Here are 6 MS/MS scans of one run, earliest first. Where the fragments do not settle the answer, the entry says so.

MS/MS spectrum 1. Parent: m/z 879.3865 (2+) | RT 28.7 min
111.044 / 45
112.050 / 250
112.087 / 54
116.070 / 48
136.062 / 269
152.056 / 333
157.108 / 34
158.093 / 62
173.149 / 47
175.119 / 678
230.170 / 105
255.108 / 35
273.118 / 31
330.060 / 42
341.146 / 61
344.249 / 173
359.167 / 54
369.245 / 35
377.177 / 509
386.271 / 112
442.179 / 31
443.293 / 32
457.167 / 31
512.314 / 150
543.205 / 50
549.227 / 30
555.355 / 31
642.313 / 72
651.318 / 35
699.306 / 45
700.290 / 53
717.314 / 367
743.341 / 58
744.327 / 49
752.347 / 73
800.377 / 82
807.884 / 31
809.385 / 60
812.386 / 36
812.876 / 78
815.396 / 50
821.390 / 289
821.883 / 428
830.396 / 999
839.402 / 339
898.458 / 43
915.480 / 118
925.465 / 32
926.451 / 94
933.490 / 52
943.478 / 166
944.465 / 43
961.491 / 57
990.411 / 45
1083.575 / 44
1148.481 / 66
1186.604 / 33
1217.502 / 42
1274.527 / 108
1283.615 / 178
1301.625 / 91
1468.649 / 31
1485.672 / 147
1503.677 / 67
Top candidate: (+229.16)-RGS(+79.97)ASGSEPAGDSDR
ID confidence: 95%
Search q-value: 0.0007 | Taxon: Homo sapiens | Residues whose order the peaks leave open: A4-S5, G6-E8, P9-A10, G11-D12, S13-D14
Annotation: {"830.40": "precursor-H3PO4(2+)", "175.12": "y1", "377.18": "y3", "717.31": "y7", "1283.62": "b12-H3PO4", "943.48": "b8-H3PO4", "512.31": "b3-H3PO4", "1485.67": "b14-H3PO4", "386.27": "b1", "1274.53": "y14-H3PO4", "230.17": "tag ion", "642.31": "b12-H3PO4(2+)", "1148.48": "y12", "158.09": "y1-NH3", "341.15": "int(PAGD)", "743.34": "b14-H3PO4(2+)", "112.09": "imm. R-NH3", "359.17": "y3-H2O", "700.29": "y7-NH3", "543.21": "int(PAGDSD)", "699.31": "y7-H2O", "990.41": "y10", "1217.50": "y13-H3PO4", "157.11": "y1-H2O", "443.29": "b2", "273.12": "y2-NH3", "549.23": "y5"}

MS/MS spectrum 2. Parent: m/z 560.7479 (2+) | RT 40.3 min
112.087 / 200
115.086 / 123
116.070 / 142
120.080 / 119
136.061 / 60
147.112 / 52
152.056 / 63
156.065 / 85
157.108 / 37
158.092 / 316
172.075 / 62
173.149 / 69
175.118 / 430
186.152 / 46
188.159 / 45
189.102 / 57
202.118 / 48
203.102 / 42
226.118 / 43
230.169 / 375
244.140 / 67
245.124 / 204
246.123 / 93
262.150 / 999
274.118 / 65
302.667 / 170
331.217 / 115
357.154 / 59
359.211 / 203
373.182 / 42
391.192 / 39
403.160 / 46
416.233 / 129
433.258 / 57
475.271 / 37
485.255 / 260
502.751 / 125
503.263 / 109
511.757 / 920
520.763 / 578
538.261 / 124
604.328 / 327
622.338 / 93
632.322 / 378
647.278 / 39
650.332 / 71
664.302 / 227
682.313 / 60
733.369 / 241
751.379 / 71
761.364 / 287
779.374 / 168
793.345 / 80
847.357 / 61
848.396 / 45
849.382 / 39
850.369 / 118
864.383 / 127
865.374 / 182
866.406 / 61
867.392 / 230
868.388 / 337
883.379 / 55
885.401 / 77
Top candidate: (+229.16)-EGS(+79.97)FESR
ID confidence: 98%
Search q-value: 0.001 | Taxon: Homo sapiens | Residues whose order the peaks leave open: none
Annotation: {"262.15": "y2", "511.76": "precursor-H3PO4(2+)", "175.12": "y1", "632.32": "b4-H3PO4", "230.17": "tag ion", "158.09": "y1-NH3", "761.36": "b5-H3PO4", "485.26": "b3-H3PO4", "664.30": "y6-H3PO4", "245.12": "y2-NH3", "359.21": "b1", "112.09": "imm. R-NH3", "416.23": "b2", "538.26": "y4", "120.08": "imm. F", "331.22": "a1", "244.14": "y2-H2O", "848.40": "b6-H3PO4", "373.18": "y3-H2O", "391.19": "y3", "157.11": "y1-H2O"}

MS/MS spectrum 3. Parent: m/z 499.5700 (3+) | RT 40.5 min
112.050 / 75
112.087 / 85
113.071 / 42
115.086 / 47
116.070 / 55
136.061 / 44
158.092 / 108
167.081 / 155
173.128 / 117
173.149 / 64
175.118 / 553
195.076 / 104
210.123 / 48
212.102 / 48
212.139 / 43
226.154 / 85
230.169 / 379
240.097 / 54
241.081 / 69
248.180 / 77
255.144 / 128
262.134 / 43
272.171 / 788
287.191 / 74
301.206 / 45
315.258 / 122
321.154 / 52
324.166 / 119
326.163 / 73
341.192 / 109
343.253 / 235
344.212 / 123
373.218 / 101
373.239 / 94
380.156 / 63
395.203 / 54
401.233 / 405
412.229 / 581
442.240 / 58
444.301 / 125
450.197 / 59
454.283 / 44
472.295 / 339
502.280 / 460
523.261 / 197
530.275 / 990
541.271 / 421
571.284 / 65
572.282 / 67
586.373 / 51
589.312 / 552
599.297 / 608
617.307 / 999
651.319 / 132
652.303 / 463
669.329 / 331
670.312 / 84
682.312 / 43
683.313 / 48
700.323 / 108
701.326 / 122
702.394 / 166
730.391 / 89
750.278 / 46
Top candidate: (+229.16)-GGGESLQEAS(+79.97)PR
ID confidence: 99%
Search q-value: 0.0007 | Taxon: Homo sapiens | Residues whose order the peaks leave open: Q7-S10
Annotation: {"617.31": "b5", "530.28": "b4", "272.17": "y2", "599.30": "b5-H2O", "412.23": "y4-H3PO4", "175.12": "y1", "589.31": "a5", "502.28": "a4", "541.27": "y5-H3PO4", "401.23": "b3", "230.17": "tag ion", "669.33": "y6-H3PO4", "702.39": "a6", "255.14": "y2-NH3", "344.21": "b2", "341.19": "y3-H3PO4", "158.09": "y1-NH3", "373.24": "a3", "730.39": "b6", "112.09": "imm. R-NH3", "287.19": "b1", "750.28": "y6-NH3"}

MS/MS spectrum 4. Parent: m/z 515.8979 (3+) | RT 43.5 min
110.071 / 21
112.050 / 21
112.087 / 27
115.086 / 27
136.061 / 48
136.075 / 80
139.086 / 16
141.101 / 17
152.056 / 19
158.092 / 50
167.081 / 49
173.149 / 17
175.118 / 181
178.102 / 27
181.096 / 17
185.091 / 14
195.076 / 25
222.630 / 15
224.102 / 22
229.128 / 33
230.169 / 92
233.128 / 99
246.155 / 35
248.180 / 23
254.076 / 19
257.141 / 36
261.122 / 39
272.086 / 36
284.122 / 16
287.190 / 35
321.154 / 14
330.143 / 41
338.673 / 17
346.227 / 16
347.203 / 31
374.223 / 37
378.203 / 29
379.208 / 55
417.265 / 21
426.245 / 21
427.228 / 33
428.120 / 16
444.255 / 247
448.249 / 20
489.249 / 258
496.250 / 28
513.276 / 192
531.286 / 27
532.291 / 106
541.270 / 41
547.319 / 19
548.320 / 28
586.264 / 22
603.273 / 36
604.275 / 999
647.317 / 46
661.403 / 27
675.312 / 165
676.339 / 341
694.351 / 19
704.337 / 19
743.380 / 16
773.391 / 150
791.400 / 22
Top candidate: (+229.16)-GSDDAPYS(+79.97)PTAR
ID confidence: 99%
Taxon: Homo sapiens | Residues whose order the peaks leave open: P6-S8
Annotation: {"604.28": "b4", "676.34": "y6-H3PO4", "489.25": "b3", "444.26": "y4", "513.28": "y5-H3PO4", "175.12": "y1", "675.31": "b5", "773.39": "y7-H3PO4", "233.13": "int(PY-CO)", "230.17": "tag ion", "136.08": "imm. Y", "158.09": "y1-NH3", "647.32": "a5", "261.12": "int(PY)", "374.22": "b2", "257.14": "y5-H3PO4(2+)", "287.19": "b1", "246.16": "y2", "427.23": "y4-NH3", "229.13": "y2-NH3", "347.20": "y3", "112.09": "imm. R-NH3", "586.26": "b4-H2O", "426.25": "y4-H2O", "338.67": "y6-H3PO4(2+)", "346.23": "a2", "428.12": "int(PYS(+79.97))", "284.12": "int(DAP)", "222.63": "y4(2+)"}

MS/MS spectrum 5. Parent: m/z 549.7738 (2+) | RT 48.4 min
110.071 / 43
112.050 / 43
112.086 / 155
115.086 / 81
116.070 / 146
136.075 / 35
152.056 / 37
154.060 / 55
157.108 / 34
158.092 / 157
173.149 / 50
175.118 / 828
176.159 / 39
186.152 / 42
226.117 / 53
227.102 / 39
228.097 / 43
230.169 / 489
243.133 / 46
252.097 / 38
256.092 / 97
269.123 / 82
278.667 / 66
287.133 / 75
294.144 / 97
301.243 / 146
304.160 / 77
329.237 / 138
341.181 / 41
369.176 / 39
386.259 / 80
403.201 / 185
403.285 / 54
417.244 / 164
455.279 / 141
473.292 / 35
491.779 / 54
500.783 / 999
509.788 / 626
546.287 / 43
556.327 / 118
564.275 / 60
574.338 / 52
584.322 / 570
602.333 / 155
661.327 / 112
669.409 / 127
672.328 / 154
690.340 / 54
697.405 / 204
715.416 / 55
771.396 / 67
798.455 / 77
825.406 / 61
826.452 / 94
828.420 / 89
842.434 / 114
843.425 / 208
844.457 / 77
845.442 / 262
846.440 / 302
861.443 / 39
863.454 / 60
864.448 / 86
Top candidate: (+229.16)-VGS(+79.97)EIER
ID confidence: 99%
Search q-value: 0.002 | Taxon: Homo sapiens | Residues whose order the peaks leave open: none
Annotation: {"500.78": "precursor-H3PO4(2+)", "175.12": "y1", "584.32": "b4-H3PO4", "230.17": "tag ion", "697.41": "b5-H3PO4", "417.24": "y3", "158.09": "y1-NH3", "112.09": "imm. R-NH3", "672.33": "y6-H3PO4", "301.24": "a1", "455.28": "b3-H3PO4", "329.24": "b1", "826.45": "b6-H3PO4", "386.26": "b2", "304.16": "y2", "287.13": "y2-NH3", "243.13": "int(EI)", "546.29": "y4", "157.11": "y1-H2O"}

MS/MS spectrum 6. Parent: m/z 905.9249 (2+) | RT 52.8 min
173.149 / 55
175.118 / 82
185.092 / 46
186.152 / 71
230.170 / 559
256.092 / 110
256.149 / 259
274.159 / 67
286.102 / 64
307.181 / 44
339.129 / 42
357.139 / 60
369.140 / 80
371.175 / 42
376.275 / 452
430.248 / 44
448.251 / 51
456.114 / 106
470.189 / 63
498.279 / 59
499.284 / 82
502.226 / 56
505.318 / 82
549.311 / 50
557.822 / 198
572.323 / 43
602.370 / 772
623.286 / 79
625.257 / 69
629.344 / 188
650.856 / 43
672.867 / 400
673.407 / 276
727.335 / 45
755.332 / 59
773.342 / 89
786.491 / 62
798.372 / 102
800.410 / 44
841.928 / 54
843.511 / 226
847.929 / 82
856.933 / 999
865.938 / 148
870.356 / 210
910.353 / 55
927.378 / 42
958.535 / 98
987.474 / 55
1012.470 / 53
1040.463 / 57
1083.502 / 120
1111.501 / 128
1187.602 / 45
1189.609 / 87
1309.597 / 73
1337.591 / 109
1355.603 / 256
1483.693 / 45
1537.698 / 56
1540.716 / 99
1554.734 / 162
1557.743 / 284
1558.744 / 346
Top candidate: (+42.01)-AAS(+79.97)DTERDGLAPEK(+229.16)
ID confidence: 75%
Other possibilities: (+42.01)-AASDT(+79.97)ERDGLAPEK(+229.16), 20%
Taxon: Homo sapiens
Annotation for the first candidate: {"856.93": "precursor-H3PO4(2+)", "602.37": "y3", "230.17": "tag ion", "376.28": "y1", "672.87": "y10(2+)", "673.41": "y4", "843.51": "y6", "870.36": "b8-H3PO4", "557.82": "y8(2+)", "1111.50": "b11-H3PO4", "1337.59": "b13-H3PO4", "958.54": "y7", "505.32": "y2", "369.14": "b4-H3PO4", "470.19": "b5-H3PO4", "786.49": "y5", "755.33": "b7-H3PO4", "1040.46": "b10-H3PO4", "502.23": "int(DTER)", "549.31": "y8-NH3(2+)", "185.09": "b2", "800.41": "y13-H3PO4(2+)", "927.38": "b9-H3PO4"}

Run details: The sample originates from Homo sapiens. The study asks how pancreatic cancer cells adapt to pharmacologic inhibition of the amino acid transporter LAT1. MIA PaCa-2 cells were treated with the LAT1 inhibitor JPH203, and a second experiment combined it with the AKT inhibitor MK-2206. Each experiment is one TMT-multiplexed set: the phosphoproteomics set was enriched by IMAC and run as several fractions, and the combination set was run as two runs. Digestion of the proteins employed trypsin. Run on Q Exactive.